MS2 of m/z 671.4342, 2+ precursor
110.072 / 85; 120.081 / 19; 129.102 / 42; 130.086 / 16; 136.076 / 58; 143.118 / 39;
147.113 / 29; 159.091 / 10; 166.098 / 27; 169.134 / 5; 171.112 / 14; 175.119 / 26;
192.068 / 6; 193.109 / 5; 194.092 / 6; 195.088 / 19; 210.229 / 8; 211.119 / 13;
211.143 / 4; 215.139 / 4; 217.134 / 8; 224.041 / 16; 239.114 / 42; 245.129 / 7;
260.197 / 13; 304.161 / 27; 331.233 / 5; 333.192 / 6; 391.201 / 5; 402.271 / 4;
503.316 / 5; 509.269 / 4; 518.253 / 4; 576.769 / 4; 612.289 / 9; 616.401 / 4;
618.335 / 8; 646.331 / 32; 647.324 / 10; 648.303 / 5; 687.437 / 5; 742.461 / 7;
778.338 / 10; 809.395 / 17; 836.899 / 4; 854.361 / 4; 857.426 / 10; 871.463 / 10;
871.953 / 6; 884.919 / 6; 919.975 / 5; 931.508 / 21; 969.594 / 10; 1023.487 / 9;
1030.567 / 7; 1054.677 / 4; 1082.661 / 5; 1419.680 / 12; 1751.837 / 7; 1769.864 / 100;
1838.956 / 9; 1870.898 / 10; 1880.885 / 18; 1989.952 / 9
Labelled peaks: {"y1": 147.113, "y2": 260.197, "b6": 742.461, "b8": 969.594, "y1-H2O": 129.102, "y1-NH3": 130.086, "imm(Y)": 136.076}
Potential peptides:
  RLVPLYVQLLK | 0.90
Modifications: none
Molecular formula: C65H112N16O14
Calculated monoisotopic mass: 1340.8544 Da
Precursor error: -0.4 ppm
Explained intensity: 18%
Bonds covered: 4 of 10
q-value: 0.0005
Source protein: 5-methyltetrahydropteroyltriglutamate--homocysteine methyltransferase (metE, P80877)
Position in protein: 181-191
Taxon: Bacillus subtilis
Observed mass: 1340.854 Da
Residues whose order the peaks leave open: R1-Y6, V7-Q8

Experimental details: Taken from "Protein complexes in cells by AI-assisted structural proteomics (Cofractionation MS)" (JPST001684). Organism(s): Bacillus subtilis subsp. subtilis str. 168. The sample: strain: 168. Peptides were produced with trypsin as the protease. Note that the instrument was Q Exactive.